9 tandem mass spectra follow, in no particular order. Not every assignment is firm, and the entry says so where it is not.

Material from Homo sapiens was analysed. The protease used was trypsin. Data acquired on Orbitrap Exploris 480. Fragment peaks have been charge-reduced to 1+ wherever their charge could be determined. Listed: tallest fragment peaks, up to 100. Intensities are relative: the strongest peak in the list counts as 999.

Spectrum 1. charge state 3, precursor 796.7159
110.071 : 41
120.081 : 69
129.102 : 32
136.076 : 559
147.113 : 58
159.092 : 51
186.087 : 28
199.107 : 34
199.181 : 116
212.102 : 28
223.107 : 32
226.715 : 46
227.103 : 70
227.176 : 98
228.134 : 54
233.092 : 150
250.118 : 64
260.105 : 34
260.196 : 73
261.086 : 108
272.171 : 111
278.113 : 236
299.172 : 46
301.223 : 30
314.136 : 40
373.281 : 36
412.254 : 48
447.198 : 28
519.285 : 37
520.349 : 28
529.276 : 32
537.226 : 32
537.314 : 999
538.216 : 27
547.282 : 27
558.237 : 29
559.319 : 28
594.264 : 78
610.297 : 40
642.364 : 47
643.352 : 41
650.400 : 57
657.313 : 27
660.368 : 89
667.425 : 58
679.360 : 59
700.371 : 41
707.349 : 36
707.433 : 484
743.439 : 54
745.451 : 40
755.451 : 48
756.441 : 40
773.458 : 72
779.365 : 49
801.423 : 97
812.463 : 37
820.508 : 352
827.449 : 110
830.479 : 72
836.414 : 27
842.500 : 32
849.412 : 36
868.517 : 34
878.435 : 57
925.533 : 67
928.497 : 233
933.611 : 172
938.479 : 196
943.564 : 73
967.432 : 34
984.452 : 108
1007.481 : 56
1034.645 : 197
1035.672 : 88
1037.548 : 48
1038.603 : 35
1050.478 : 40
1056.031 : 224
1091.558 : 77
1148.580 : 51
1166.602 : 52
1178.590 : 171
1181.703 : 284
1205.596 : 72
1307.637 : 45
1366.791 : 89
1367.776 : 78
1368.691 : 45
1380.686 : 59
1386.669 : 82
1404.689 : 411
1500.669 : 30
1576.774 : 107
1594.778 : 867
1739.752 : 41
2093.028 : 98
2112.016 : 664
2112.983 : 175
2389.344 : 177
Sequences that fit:
* YNPPDHFLPESYTC[Carbamidomethyl]FFLLK | near certain
Precursor error: -1.6 ppm
Backbone bonds with an ion: 13 of 18
Marked peaks: Y immonium = 136.076, y11 = 1404.689, b2 = 278.113, y7 = 928.497, y17 2+ = 1056.031, y9 = 1178.590, y6 = 827.449, b2-NH3 = 261.086, b8 = 984.452, y17-H2O = 2093.028, y11-H2O = 1386.669, int PPDHF = 594.264, y8 = 1091.558, y2 = 260.196, F immonium = 120.081, a2 = 250.118, y1 = 147.113, y5 = 667.425, y16 2+ = 1007.481, y10 = 1307.637, H immonium = 110.071, int PDHFL = 610.297, int PES = 314.136, y3 = 373.281, int PPDHFL = 707.349, b2-H2O = 260.105, b8-NH3 = 967.432, y1-H2O = 129.102, int PPDH = 447.198, y4 = 520.349

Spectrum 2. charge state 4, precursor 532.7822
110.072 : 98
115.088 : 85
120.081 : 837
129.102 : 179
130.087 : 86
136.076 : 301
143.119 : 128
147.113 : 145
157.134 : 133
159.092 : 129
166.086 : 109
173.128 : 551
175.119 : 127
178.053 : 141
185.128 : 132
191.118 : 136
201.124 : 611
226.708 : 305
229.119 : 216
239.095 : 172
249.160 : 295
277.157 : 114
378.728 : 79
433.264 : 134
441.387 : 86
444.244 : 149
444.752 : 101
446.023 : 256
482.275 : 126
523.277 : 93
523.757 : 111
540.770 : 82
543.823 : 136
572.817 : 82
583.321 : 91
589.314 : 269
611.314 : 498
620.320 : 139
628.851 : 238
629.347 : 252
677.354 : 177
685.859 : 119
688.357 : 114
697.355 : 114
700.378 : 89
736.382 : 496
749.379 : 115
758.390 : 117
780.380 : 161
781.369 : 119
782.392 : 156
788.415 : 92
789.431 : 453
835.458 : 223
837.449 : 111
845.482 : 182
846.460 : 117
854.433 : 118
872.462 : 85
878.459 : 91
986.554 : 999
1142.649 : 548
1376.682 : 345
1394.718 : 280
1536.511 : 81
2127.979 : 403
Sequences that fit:
* RPLDEFNNGVVMTNRPLR | near certain
Precursor error: -0.5 ppm
Backbone bonds with an ion: 9 of 17
Marked peaks: y8 = 986.554, F immonium = 120.081, y10 = 1142.649, b5 = 611.314, y11 2+ = 628.851, y12-NH3 2+ = 677.354, y7 2+ = 444.244, y1 = 175.119, b4 = 482.275, y12 2+ = 685.859, b6 = 758.390, a5 = 583.321, y6 2+ = 378.728

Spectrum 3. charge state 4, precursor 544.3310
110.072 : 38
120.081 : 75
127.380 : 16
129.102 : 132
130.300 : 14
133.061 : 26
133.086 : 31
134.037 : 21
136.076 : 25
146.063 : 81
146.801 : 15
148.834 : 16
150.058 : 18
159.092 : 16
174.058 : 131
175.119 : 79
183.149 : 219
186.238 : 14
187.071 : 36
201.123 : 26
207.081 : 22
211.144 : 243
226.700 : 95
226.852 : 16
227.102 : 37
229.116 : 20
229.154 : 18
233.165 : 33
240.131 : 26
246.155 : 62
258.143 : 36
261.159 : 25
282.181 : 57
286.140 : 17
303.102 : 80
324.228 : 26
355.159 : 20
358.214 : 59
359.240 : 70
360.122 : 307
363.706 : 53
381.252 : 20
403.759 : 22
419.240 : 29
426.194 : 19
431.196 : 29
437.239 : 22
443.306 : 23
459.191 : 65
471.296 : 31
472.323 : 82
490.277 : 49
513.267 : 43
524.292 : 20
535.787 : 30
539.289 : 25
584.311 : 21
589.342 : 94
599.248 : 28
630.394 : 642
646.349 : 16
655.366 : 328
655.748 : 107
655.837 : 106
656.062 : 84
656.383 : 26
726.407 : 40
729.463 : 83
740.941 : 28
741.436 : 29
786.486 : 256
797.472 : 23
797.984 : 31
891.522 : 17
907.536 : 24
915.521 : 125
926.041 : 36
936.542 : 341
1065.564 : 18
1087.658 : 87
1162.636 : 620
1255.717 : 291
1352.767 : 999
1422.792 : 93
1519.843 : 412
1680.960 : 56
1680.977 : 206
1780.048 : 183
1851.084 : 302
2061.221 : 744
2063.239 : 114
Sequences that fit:
* LPLAVSLKPPFLRPELLDR | near certain
Precursor error: -1.7 ppm
Backbone bonds with an ion: 10 of 18
Marked peaks: y11 = 1352.767, y18 = 2061.221, b12-NH3 2+ = 630.394, y16 = 1851.084, y10 = 1255.717, b2 = 211.144, a2 = 183.149, y14 = 1680.977, y15 = 1780.048, precursor 2+ = 1087.658, y1 = 175.119, F immonium = 120.081, int PFL = 358.214, int PLA = 282.181, int PE = 227.102, int AVS = 258.143, y16 2+ = 926.041, int FL-CO = 233.165, y12 2+ M+1 = 741.436, y10 3+ = 419.240, y12 2+ = 740.941, b3 = 324.228, int SL = 201.123, int FL = 261.159, y13 2+ = 797.472, int PLAV = 381.252, int LD = 229.116

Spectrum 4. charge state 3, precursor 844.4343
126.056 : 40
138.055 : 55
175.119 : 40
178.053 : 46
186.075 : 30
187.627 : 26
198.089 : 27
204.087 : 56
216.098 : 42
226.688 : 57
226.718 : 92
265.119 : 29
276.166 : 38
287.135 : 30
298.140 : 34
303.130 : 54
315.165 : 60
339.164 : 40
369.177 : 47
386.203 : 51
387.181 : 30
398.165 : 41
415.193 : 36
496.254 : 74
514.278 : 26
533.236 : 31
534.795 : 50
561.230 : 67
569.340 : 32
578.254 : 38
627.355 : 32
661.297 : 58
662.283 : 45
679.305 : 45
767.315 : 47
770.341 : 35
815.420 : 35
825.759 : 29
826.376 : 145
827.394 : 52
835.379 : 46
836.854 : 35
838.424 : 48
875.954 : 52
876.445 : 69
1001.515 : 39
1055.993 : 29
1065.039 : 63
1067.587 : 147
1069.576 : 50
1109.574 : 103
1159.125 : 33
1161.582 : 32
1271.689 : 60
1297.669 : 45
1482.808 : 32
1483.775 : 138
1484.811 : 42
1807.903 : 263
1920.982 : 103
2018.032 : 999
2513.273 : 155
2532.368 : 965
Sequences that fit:
* QSVAQPLGPENLHGEQKIEAETR | very likely
Precursor error: +1.4 ppm
Backbone bonds with an ion: 10 of 22
Marked peaks: y18 = 2018.032, y16 = 1807.903, y17 = 1920.982, b5-H2O = 496.254, y19-NH3 2+ = 1065.039, b3 = 315.165, y15 2+ = 875.954, b4 = 386.203, precursor-H2O 3+ = 838.424, b4-NH3 = 369.177, y11 = 1297.669, b2 = 216.098, int GPEN = 398.165, y1 = 175.119, y2 = 276.166, b3-NH3 = 298.140, b2-H2O = 198.089

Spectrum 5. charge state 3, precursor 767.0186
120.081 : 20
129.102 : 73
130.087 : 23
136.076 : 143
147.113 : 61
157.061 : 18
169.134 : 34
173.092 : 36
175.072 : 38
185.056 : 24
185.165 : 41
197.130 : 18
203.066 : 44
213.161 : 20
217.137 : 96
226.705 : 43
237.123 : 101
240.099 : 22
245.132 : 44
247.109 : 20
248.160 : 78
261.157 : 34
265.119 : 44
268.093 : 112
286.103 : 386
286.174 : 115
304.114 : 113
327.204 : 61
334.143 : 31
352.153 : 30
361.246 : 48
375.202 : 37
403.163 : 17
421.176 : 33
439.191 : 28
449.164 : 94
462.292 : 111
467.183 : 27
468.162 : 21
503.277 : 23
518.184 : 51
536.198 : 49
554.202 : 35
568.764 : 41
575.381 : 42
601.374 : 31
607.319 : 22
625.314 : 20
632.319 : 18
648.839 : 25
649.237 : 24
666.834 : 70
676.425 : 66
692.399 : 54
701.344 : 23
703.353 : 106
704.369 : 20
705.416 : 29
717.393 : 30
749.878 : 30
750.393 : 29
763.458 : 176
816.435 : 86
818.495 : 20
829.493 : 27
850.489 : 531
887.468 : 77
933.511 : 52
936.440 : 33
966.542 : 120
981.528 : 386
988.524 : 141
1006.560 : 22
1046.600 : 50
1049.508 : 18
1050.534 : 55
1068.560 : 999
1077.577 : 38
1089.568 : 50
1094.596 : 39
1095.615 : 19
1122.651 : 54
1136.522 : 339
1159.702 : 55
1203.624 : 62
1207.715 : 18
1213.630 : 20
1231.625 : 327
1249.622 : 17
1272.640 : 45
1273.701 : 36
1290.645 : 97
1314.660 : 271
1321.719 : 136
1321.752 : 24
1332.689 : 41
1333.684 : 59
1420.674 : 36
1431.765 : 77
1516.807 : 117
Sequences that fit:
* SC[Carbamidomethyl]SEASPSMC[Carbamidomethyl]PVQSVPTTVFK | toss-up
Marked peaks: y1-H2O = 129.102, y1 = 147.113, y6 = 692.399, y1-NH3 = 130.087, y9 = 1006.560, F immonium = 120.081, y3 2+ = 197.130

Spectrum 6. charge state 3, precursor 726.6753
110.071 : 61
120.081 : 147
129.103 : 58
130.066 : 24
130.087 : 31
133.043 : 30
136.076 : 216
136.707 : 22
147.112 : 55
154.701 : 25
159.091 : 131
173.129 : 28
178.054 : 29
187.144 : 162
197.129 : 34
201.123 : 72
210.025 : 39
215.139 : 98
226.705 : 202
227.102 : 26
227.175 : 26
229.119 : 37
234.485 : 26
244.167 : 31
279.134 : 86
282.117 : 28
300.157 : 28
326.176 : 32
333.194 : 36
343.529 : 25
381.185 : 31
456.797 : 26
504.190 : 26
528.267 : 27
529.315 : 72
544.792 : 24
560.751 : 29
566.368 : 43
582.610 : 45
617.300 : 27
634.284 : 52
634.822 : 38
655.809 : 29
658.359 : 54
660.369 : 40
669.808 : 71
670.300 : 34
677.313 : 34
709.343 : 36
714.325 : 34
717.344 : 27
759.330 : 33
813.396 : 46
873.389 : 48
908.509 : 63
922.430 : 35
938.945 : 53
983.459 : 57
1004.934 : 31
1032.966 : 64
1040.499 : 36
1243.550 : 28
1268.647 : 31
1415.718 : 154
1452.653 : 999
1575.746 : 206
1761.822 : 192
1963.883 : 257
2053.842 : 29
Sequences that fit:
* ITSDWC[Carbamidomethyl]FSC[Carbamidomethyl]IHIEPVWK | near certain
Precursor error: -1.5 ppm
Backbone bonds with an ion: 12 of 16
Marked peaks: y15 = 1963.883, y12 = 1575.746, y13 = 1761.822, a2 = 187.144, y11 = 1415.718, F immonium = 120.081, W immonium = 159.091, b2 = 215.139, y4 = 529.315, y16 2+ = 1032.966, y7 = 908.509, H immonium = 110.071, y1-H2O = 129.103, y1 = 147.112, y5 = 658.359, y14 2+ = 938.945, y10 2+ = 634.822, y2 = 333.194, b2-H2O = 197.129, y10 = 1268.647, y1-NH3 = 130.087, C(cam) immonium = 133.043

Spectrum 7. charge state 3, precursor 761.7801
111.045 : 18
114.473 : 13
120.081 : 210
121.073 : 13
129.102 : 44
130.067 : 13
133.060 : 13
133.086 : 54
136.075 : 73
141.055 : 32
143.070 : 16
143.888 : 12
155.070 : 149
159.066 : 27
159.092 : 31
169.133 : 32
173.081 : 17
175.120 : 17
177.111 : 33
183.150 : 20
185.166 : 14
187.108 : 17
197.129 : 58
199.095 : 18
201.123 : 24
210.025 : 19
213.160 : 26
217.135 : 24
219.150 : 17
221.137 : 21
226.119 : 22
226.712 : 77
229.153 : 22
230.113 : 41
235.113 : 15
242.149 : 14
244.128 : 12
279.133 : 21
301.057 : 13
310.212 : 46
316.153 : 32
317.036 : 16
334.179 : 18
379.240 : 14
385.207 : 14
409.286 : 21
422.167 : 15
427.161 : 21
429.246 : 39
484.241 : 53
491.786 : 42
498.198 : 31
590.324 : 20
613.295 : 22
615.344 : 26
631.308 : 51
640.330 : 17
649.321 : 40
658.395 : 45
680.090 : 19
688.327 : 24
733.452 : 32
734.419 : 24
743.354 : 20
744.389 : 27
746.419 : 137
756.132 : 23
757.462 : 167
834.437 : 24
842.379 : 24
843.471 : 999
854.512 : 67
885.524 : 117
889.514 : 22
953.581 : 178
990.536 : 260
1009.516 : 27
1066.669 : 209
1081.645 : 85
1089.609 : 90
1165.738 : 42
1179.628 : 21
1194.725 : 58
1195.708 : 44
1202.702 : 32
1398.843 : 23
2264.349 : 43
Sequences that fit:
* GAPPPLGPVVPVLVFPPDLVFR | very likely
Precursor error: -0.3 ppm
Backbone bonds with an ion: 9 of 21
Marked peaks: y7 = 843.471, y8 = 990.536, F immonium = 120.081, y6 = 746.419, b10 = 885.524, y9 = 1089.609, b12 = 1081.645, int PV = 197.129, b13 = 1194.725, int PVL = 310.212, y10 = 1202.702, int PV-CO = 169.133, int VL = 213.160, b3 = 226.119, b7 = 590.324, y1 = 175.120, int VL-CO = 185.166

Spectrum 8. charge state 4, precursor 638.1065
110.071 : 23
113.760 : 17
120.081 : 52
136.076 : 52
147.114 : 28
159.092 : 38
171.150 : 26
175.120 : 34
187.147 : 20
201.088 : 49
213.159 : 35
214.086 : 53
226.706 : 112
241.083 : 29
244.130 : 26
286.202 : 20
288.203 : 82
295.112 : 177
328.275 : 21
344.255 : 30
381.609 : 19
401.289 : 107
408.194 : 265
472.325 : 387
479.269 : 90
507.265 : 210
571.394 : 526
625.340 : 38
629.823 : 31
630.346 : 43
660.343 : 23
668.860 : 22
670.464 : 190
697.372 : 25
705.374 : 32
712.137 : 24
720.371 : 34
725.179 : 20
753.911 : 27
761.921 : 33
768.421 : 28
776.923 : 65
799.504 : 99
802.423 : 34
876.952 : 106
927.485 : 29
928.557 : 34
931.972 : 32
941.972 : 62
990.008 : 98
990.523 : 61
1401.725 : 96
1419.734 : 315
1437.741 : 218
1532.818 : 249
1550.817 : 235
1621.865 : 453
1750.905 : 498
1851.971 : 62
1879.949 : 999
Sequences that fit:
* VRPQASLTATHSSTLAEEVVALLR | near certain
Precursor error: -0.2 ppm
Backbone bonds with an ion: 12 of 23
Marked peaks: b18 = 1879.949, y5 = 571.394, b17 = 1750.905, b16 = 1621.865, y4 = 472.325, b14-H2O = 1419.734, b15-H2O = 1532.818, b15 = 1550.817, b14 = 1437.741, y6 = 670.464, y3 = 401.289, y7 = 799.504, b19 2+ = 990.008, y2 = 288.203, b2-NH3 2+ = 120.081, int AE = 201.088, b12 2+ = 625.340, y1 = 175.120, b16-H2O 2+ = 802.423, y8 = 928.557, b18-NH3 2+ = 931.972, y14-H2O 2+ = 753.911, H immonium = 110.071, b19 3+ = 660.343, b13 2+ = 668.860, y5 2+ = 286.202

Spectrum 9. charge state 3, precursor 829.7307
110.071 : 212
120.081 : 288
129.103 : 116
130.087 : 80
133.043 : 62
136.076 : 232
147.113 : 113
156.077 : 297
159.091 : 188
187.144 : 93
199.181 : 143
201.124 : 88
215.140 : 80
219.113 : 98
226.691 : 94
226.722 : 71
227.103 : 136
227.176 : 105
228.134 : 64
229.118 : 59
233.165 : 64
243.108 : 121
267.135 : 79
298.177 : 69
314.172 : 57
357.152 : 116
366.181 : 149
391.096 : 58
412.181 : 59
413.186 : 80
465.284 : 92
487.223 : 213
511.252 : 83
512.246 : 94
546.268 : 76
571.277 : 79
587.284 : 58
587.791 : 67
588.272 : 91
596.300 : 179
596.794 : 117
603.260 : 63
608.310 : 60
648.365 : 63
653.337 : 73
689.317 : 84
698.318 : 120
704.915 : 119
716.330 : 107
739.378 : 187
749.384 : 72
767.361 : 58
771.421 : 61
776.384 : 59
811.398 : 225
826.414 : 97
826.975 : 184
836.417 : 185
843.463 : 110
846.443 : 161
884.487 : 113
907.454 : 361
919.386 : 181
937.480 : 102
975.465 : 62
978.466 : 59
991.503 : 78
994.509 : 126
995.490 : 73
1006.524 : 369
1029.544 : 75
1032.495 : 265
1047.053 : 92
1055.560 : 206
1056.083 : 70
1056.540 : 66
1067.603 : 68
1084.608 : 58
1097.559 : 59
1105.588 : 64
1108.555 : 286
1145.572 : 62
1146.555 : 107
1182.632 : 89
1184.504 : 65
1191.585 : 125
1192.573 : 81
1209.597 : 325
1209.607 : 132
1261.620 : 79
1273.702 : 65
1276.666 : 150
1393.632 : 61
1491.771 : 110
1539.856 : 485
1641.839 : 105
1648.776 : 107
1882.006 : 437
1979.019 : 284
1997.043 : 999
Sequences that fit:
* AFFIESVC[Carbamidomethyl]DDPTVVASNIM[Oxidation]EVK | very likely
Precursor error: -0.3 ppm
Backbone bonds with an ion: 10 of 21
Marked peaks: y9 = 1006.524, y8 = 907.454, F immonium = 120.081, y7 = 836.417, b3 = 366.181, y1-H2O = 129.103, y1 = 147.113, b2 = 219.113, y1-NH3 = 130.087, y6 = 749.384, b10 = 1184.504, y10 = 1105.588, C(cam) immonium = 133.043, b5 = 608.310